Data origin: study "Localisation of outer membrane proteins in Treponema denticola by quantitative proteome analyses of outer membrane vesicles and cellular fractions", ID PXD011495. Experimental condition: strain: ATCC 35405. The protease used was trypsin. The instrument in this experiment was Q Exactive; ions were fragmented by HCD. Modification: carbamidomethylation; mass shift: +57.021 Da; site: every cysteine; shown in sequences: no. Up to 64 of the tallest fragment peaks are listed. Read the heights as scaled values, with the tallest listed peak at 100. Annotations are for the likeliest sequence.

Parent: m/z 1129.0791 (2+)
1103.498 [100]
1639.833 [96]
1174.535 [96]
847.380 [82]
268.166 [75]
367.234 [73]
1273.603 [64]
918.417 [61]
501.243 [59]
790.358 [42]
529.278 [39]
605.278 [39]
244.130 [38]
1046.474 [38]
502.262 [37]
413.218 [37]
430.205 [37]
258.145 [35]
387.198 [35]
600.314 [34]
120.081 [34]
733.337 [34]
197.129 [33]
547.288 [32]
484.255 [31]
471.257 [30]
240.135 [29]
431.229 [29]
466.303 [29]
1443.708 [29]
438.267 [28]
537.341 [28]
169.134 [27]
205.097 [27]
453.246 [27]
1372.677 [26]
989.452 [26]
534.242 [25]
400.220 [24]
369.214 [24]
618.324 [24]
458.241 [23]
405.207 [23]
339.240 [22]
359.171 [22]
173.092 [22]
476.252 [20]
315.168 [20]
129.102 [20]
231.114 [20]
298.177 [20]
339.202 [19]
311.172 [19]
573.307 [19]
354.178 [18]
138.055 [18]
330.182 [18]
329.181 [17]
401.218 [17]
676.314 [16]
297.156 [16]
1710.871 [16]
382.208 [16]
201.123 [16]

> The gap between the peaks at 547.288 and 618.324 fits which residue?
Gap 71.036: alanine (A), residue mass 71.037.

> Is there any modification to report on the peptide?
No reportable modification.

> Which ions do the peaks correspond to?
| m/z | ion |
|---|---|
| 120.08 | immonium F |
| 129.10 | y1-18 |
| 169.13 | PV-28 internal |
| 173.09 | TA internal |
| 197.13 | PV internal |
| 201.12 | VT internal |
| 205.10 | b2 |
| 240.14 | AAP internal |
| 244.13 | TAA internal |
| 258.15 | y2-18 |
| 268.17 | APV internal |
| 311.17 | AAAP internal |
| 315.17 | TAAA internal |
| 329.18 | GVTA internal |
| 339.20 | AAPV internal |
| 367.23 | PVAV internal |
| 458.24 | b5-18 |
| 466.30 | PVAVV internal |
| 476.25 | b5 |
| 529.28 | b6-18 |
| 534.24 | y4 |
| 537.34 | PVAVVA internal |
| 547.29 | b6 |
| 600.31 | b7-18 |
| 605.28 | y5 |
| 618.32 | b7 |
| 676.31 | y6 |
| 733.34 | y7 |
| 790.36 | y8 |
| 847.38 | y9 |
| 918.42 | y10 |
| 989.45 | y11 |
| 1046.47 | y12 |
| 1103.50 | y13 |
| 1174.54 | y14 |
| 1273.60 | y15 |
| 1372.68 | y16 |
| 1443.71 | y17 |
| 1639.83 | y19 |
| 1710.87 | y20 |

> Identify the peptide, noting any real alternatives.
FGVTAAAPVAVVAGGAAGGGAAEEEK
How sure: secure, 99%
Also possible: none close

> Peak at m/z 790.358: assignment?
The signal at m/z 790.358 corresponds to y8, namely the last 8 residues (GGAAEEEK), charge 1+.

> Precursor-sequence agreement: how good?
The mass error is +2.2 ppm, as the calculated m/z is 1129.0766.

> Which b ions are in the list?
b2, b5, b6 and b7.

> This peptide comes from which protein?
Large ribosomal subunit protein bL12 (rplL, Q73JJ6), residues 32 to 57.